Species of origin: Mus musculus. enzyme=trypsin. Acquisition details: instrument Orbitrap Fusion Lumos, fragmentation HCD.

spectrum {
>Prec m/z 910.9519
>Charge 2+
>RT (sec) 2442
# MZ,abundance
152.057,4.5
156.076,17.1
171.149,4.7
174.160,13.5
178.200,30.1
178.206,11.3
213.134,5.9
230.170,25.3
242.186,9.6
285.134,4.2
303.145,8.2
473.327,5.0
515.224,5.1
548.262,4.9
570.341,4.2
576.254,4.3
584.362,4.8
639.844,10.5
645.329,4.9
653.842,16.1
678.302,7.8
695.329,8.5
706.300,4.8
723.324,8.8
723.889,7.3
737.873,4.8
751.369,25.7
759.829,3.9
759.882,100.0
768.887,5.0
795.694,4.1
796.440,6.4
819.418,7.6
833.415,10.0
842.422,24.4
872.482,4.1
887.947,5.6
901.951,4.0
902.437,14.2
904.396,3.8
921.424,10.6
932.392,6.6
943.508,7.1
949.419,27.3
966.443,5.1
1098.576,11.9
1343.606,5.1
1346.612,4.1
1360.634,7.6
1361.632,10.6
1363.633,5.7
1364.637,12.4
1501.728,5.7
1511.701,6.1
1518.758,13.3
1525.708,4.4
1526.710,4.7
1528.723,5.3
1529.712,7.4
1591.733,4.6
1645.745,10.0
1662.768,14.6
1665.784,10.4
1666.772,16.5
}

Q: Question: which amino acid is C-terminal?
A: The residue is histidine (H).

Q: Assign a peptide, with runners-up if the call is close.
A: RTGC(+57.02)TFPEK(+229.16)PDFH 0.99

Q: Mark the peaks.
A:
156.076	y(1)
230.170	tag ion
285.134	y(2)-H2O
303.145	y(2)
515.224	y(4)
548.262	a(5)
570.341	K(+229.16)PD internal
576.254	b(5)
584.362	PEK(+229.16) internal
645.329	b(9)-NH3^2
653.842	b(9)^2
695.329	a(6)
706.300	b(6)-NH3
723.324	b(6)
751.369	b(11)-NH3^2
759.882	b(11)^2
796.440	PEK(+229.16)PD internal
833.415	b(12)^2
872.482	y(5)
901.951	parent-H2O^2
902.437	parent-NH3^2
921.424	a(8)
932.392	b(8)-NH3
943.508	PEK(+229.16)PDF internal
949.419	b(8)
1098.576	y(7)
1501.728	b(11)-NH3
1518.758	b(11)

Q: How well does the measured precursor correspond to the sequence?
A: Calculation gives m/z 910.9512, hence an error of +0.8 ppm.

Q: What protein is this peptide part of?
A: Adenosine kinase (Adk, P55264), residues 349 to 361.